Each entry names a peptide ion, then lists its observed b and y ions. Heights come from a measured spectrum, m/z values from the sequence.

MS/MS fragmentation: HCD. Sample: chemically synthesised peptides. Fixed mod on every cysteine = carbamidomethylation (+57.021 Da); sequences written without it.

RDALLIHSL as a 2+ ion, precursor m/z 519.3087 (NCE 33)
(110.071 6201) "imm(H)"
(132.102 400) "y1+"
(219.134 700) "y2+"
(272.135 200) "b2+"
(356.193 1600) "y3+"
(410.245 2700) "b7++"
(453.761 1899) "b8++"
(456.257 500) "b4+"
(469.277 100) "y4+"
(569.341 3000) "b5+"
(682.425 10000) "b6+"
(819.484 700) "b7+"

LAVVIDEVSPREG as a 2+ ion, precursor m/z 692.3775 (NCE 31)
(185.128 6699) "b2+"
(284.197 9600) "b3+"
(361.183 200) "y3+"
(383.265 4299) "b4+"
(458.236 3899) "y4+"
(496.349 500) "b5+"
(501.249 300) "y9++"
(545.268 5298) "y5+"
(550.783 200) "y10++"
(611.376 300) "b6+"
(644.336 3401) "y6+"
(740.419 500) "b7+"
(773.379 3601) "y7+"
(888.406 10000) "y8+"
(1001.490 10000) "y9+"
(1100.558 5298) "y10+"
(1199.627 1200) "y11+"
(1270.664 500) "y12+"

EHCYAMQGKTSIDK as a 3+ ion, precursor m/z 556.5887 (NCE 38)
(147.113 7075) "y1+"
(262.140 8047) "y2+"
(267.109 10000) "b2+"
(346.203 366) "y6++"
(374.714 610) "y7++"
(375.224 1951) "y3+"
(427.139 4878) "b3+"
(438.743 366) "y8++"
(462.256 4023) "y4+"
(504.263 975) "y9++"
(539.782 1097) "y10++"
(563.304 6953) "y5+"
(590.203 2317) "b4+"
(621.313 366) "y11++"
(661.240 6099) "b5+"
(691.398 1464) "y6+"
(701.329 732) "y12++"
(748.420 6831) "y7+"
(792.280 1586) "b6+"
(876.479 1708) "y8+"
(920.339 366) "b7+"
(977.360 366) "b8+"
(1007.519 2073) "y9+"
(1078.556 1586) "y10+"

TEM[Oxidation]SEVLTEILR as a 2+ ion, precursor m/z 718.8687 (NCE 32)
(175.119 1899) "y1+"
(231.098 3799) "b2+"
(288.203 1500) "y2+"
(378.133 1700) "b3+"
(401.287 1500) "y3+"
(465.165 600) "b4+"
(530.330 1801) "y4+"
(594.208 900) "b5+"
(603.824 700) "y10++"
(631.377 5698) "y5+"
(693.276 500) "b6+"
(744.461 10000) "y6+"
(806.360 300) "b7+"
(843.530 8599) "y7+"
(972.572 3701) "y8+"
(1059.604 8599) "y9+"
(1206.640 2100) "y10+"

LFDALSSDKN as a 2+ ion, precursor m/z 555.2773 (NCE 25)
(133.061 700) "y1+"
(261.160 3899) "b2+"
(376.187 2900) "b3+"
(447.224 2200) "b4+"
(463.215 1200) "y4+"
(498.735 400) "y9++"
(550.247 5000) "y5+"
(560.308 1100) "b5+"
(647.340 300) "b6+"
(663.331 2600) "y6+"
(734.372 2100) "b7+"
(849.399 10000) "b8+"
(977.494 300) "b9+"
(996.463 1899) "y9+"

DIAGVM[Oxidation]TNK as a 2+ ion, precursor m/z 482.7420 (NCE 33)
(147.113 700) "y1+"
(229.118 5498) "b2+"
(261.156 1100) "y2+"
(300.155 500) "b3+"
(304.657 400) "y5++"
(333.168 100) "y6++"
(357.177 500) "b4+"
(362.203 2000) "y3+"
(368.687 400) "y7++"
(425.229 300) "y8++"
(509.239 2800) "y4+"
(608.307 1100) "y5+"
(665.329 5098) "y6+"
(736.366 10000) "y7+"
(849.450 400) "y8+"

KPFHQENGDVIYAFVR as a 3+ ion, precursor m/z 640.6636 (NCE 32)
(175.119 900) "y1+"
(226.155 300) "b2+"
(274.187 300) "y2+"
(319.674 100) "b5++"
(328.182 200) "y5++"
(373.223 200) "b3+"
(384.195 300) "b6++"
(421.256 1400) "y3+"
(441.217 300) "b7++"
(469.728 400) "b8++"
(492.293 3799) "y4+"
(510.282 500) "b4+"
(527.241 5801) "b9++"
(576.775 2300) "b10++"
(633.317 500) "b11++"
(638.341 500) "b5+"
(655.356 10000) "y5+"
(767.383 300) "b6+"
(768.440 4600) "y6+"
(774.384 200) "y13++"
(867.509 1200) "y7+"
(881.426 200) "b7+"
(896.444 300) "y15++"
(938.448 100) "b8+"
(982.536 300) "y8+"
(1039.557 500) "y9+"
(1053.475 2000) "b9+"
(1152.543 1600) "b10+"
(1265.627 400) "b11+"
(1282.643 200) "y11+"
(1410.701 100) "y12+"

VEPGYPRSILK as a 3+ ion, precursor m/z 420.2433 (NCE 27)
(147.113 800) "y1+"
(229.118 1899) "b2+"
(260.197 300) "y2+"
(357.237 200) "y6++"
(438.769 200) "y7++"
(467.279 600) "y8++"
(515.806 10000) "y9++"
(580.327 200) "y10++"
(713.467 900) "y6+"
(876.530 200) "y7+"
(933.552 600) "y8+"

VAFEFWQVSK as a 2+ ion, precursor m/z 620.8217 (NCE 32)
(147.113 1300) "y1+"
(171.113 8501) "b2+"
(234.145 3701) "y2+"
(318.181 1801) "b3+"
(333.213 3501) "y3+"
(397.713 500) "y6++"
(447.224 800) "b4+"
(461.272 3601) "y4+"
(535.769 400) "y8++"
(594.292 200) "b5+"
(647.351 5601) "y5+"
(780.372 200) "b6+"
(794.420 10000) "y6+"
(908.430 500) "b7+"
(923.462 5298) "y7+"
(1070.531 5801) "y8+"
(1141.568 2800) "y9+"